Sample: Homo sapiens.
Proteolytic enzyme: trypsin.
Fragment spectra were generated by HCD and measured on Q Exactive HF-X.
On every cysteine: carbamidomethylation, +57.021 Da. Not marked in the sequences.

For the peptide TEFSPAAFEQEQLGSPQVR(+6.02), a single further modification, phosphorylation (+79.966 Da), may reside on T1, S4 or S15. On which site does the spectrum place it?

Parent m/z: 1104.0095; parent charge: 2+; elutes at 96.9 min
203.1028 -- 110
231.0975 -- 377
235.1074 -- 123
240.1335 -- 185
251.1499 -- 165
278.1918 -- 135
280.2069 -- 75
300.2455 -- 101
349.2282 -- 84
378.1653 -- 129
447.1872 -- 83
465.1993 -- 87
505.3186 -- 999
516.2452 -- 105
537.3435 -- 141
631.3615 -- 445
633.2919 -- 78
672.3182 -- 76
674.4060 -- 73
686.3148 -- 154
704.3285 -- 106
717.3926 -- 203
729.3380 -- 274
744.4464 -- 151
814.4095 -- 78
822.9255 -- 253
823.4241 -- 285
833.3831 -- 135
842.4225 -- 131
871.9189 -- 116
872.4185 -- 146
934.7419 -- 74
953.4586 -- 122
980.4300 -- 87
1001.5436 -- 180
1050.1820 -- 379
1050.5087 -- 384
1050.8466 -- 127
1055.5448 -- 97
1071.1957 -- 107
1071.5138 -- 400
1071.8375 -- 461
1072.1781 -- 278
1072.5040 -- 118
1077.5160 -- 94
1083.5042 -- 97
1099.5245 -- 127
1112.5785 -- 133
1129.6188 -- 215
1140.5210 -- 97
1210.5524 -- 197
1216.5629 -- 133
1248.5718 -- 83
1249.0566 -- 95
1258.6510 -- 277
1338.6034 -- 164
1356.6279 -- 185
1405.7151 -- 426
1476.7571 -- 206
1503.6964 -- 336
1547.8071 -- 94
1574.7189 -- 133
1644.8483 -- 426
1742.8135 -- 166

The location is S15: TEFSPAAFEQEQLGS(+79.97)PQVR(+6.02). A modification at S15 accounts for y6+ at 729.3380, y11+ at 1356.6279 and y12+ at 1503.6964, whereas one at S4 does not. There is a fit between b2+ at 231.0975, y6+ at 729.3380 and y12+ at 1503.6964 and S15, and none between b2+ at 231.0975, y6+ at 729.3380 and y12+ at 1503.6964 and T1.

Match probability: 0.99
Peaks accounted for: 505.3186 [y4+]; 631.3615 [y6-H3PO4+]; 1644.8483 [y15-H3PO4+]; 1405.7151 [y12-H3PO4+]; 231.0975 [b2+]; 1503.6964 [y12+]; 823.4241 [y15-H3PO4++ iso1]; 1258.6510 [y11-H3PO4+]; 729.3380 [y6+]; 822.9255 [y15-H3PO4++]; 1129.6188 [y10-H3PO4+]; 1476.7571 [y13-H3PO4+]; 1210.5524 [y10-NH3+]; 240.1335 [int. PAA]; 1356.6279 [y11+]; 1001.5436 [y9-H3PO4+]; 1742.8135 [y15+]; 1338.6034 [y11-H2O+]; 686.3148 [b7-H2O+]; 744.4464 [y7-H3PO4+]; 872.4185 [y15++ iso1]; 833.3831 [b8-H2O+]; 1574.7189 [y13+]; 842.4225 [y7+]; 378.1653 [b3+]; 1099.5245 [y9+]; 235.1074 [int. FS]; 953.4586 [y8-NH3+]; 871.9189 [y15++]; 203.1028 [a2+]; 704.3285 [b7+]; 516.2452 [int. PAAFE]; 1547.8071 [y14-H3PO4+]; 465.1993 [b4+]; 980.4300 [b9+]; 447.1872 [b4-H2O+]; 633.2919 [b6+]; 672.3182 [y5+]; 280.2069 [y2+]